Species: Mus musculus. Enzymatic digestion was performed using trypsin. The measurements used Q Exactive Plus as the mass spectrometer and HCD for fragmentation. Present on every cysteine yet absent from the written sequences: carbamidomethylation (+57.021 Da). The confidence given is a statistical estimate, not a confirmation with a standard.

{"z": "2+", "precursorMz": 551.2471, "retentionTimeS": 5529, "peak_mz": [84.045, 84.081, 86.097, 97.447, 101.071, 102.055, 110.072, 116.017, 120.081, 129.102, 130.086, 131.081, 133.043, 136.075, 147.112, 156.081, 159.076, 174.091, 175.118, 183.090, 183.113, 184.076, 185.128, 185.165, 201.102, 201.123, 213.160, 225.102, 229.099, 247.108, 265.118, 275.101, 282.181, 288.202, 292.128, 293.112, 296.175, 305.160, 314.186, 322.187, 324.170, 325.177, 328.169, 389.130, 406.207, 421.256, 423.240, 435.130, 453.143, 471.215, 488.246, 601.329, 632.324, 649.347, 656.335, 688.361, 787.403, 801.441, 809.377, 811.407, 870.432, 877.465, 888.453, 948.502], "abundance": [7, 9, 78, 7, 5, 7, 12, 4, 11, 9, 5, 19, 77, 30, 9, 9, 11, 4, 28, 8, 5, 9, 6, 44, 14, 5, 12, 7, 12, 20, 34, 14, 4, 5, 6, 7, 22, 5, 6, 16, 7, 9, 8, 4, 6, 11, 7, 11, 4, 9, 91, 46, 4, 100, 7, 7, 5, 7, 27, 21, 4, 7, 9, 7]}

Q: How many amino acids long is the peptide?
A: The peptide is 8 residues long.

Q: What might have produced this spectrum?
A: EYCPMVFR
Estimated confidence: 0.99

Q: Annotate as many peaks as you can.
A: 175.118 [y1], 322.187 [y2], 421.256 [y3], 649.347 [y5], 325.177 [y5++], 809.377 [y6], 293.112 [b2], 453.143 [b3], 305.160 [y2-NH3], 632.324 [y5-NH3], 275.101 [b2-H2O], 435.130 [b3-H2O], 102.055 [a1], 265.118 [a2], 328.169 [internal PMV], 389.130 [internal CPM], 84.045 [imm(E-H2O)], 120.081 [imm(F)], 133.043 [imm(C(cam))], 136.075 [imm(Y)]

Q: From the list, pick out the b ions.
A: b2 and b3.

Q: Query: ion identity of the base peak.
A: The peak at m/z 649.347 comes from y5, that is, the last 5 residues (PMVFR), charge 1+.

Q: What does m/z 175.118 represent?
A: For m/z 175.118, the assignment is y1: the last residue (R), charge 1+.

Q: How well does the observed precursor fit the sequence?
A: The mass error is +1.2 ppm, as the calculated m/z is 551.2464.